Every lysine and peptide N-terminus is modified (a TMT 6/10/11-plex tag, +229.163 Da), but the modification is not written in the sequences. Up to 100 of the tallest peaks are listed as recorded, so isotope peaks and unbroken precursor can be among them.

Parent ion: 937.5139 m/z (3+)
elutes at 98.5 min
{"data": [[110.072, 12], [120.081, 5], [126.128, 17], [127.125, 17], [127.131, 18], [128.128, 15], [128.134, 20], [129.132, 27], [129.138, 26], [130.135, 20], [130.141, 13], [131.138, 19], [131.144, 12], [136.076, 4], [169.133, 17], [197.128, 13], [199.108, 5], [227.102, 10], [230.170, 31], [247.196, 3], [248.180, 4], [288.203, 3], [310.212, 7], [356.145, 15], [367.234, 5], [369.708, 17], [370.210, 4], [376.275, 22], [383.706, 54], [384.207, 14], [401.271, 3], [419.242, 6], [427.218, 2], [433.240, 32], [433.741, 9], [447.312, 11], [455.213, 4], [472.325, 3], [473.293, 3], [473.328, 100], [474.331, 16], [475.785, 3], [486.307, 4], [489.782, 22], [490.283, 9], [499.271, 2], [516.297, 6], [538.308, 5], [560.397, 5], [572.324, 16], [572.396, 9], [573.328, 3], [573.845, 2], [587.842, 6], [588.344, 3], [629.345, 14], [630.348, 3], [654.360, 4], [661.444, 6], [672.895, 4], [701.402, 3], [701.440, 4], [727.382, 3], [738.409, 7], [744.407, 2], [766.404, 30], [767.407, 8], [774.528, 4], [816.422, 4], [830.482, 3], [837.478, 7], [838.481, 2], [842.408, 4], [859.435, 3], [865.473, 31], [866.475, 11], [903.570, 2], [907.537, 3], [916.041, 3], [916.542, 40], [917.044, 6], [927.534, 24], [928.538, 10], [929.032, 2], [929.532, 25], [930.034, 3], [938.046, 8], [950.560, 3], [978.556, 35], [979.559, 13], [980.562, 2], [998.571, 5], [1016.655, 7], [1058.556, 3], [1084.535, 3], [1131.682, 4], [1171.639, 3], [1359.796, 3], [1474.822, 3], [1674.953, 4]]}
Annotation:
ion	m/z
imm(H)	110.072
imm(F)	120.081
reporter ion	126.128
reporter ion	127.125
reporter ion	127.131
reporter ion	128.128
reporter ion	128.134
reporter ion	129.132
reporter ion	129.138
reporter ion	130.135
reporter ion	130.141
reporter ion	131.138
reporter ion	131.144
imm(Y)	136.076
int(PV-CO)	169.133
int(PV)	197.128
int(PE-CO)	199.108
int(PE)	227.102
whole tag	230.170
int(VIP)	310.212
int(PEE)	356.145
int(PVLG)	367.234
y1+	376.275
b5++	383.706
b5++ iso1	384.207
b6++	433.240
b6++ iso1	433.741
int(PEEV)	455.213
y2+	473.328
y2+ iso1	474.331
b7++	489.782
b7++ iso1	490.283
b8++	538.308
b3+	572.324
y3+	572.396
b3+ iso1	573.328
b9++	587.842
b9++ iso1	588.344
b4+	629.345
b4+ iso1	630.348
b11++	672.895
y4+	701.440
a5+	738.409
b5+	766.404
b5+ iso1	767.407
y5+	830.482
a6+	837.478
a6+ iso1	838.481
b6+	865.473
b6+ iso1	866.475
y6+	927.534
y6+ iso1	928.538
a7+	950.560
b7+	978.556
b7+ iso1	979.559
b7+ iso2	980.562
y7+	998.571
b12-NH3+	1474.822
Call: LNDGHVIPVLGFGTYAPEEVPK
Conf.: 99%
Matched intensity: 79%
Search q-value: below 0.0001
Order not fixed by the main ion series: L1-D3, L10-G11, F12-Y15

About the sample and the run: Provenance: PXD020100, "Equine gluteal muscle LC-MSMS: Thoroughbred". Sample: Equus caballus. Sample details: strain: Thoroughbred; material: gluteus medius muscle; mixed groups: 5 RER-susceptible and 5 control horses in one TMT11 multiplex. The protease here was trypsin. Source instrument: Q Exactive HF.